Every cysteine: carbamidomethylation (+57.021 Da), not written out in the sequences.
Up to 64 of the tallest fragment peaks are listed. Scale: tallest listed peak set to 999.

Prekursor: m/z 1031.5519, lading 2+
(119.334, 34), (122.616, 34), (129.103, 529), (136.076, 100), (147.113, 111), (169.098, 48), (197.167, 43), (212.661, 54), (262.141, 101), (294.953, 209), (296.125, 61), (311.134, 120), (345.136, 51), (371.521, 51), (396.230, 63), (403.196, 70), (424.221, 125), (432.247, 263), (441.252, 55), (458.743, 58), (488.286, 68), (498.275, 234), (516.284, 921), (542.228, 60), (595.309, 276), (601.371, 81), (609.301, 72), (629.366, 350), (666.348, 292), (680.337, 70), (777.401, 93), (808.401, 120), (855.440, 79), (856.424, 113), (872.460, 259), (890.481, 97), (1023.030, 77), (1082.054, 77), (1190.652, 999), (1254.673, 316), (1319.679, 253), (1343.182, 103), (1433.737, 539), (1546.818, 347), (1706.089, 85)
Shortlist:
#1 VM(+15.99)RIINEPTAAAIAYGLDK	firm
Modifications: oxidation on M2
Precursor mass error: -1.8 ppm
Intensity explained: 52%
Source protein: Endoplasmic reticulum chaperone BiP (HSPA5, P11021)
Position in protein: 195-213
Observed mass: 2061.089 Da
Peak labels:
(119.334, 34) ?, (122.616, 34) ?, (129.103, 529) y1-H2O, (136.076, 100) Imm-Y, (147.113, 111) y1, (169.098, 48) ?, (197.167, 43) ?, (212.661, 54) ?, (262.141, 101) y2, (294.953, 209) ?, (296.125, 61) ?, (311.134, 120) ?, (345.136, 51) ?, (371.521, 51) ?, (396.230, 63) ?, (403.196, 70) ?, (424.221, 125) ?, (432.247, 263) y4, (441.252, 55) ?, (458.743, 58) ?, (488.286, 68) ?, (498.275, 234) ?, (516.284, 921) ?, (542.228, 60) ?, (595.309, 276) y5, (601.371, 81) ?, (609.301, 72) ?, (629.366, 350) ?, (666.348, 292) y6, (680.337, 70) ?, (777.401, 93) ?, (808.401, 120) ?, (855.440, 79) b7-NH3, (856.424, 113) ?, (872.460, 259) b7, (890.481, 97) ?, (1023.030, 77) p-NH3^2, (1082.054, 77) ?, (1190.652, 999) y12, (1254.673, 316) ?, (1319.679, 253) y13, (1343.182, 103) ?, (1433.737, 539) y14, (1546.818, 347) y15, (1706.089, 85) ?

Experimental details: Source species: Homo sapiens. The technique used to fragment the peptides was HCD.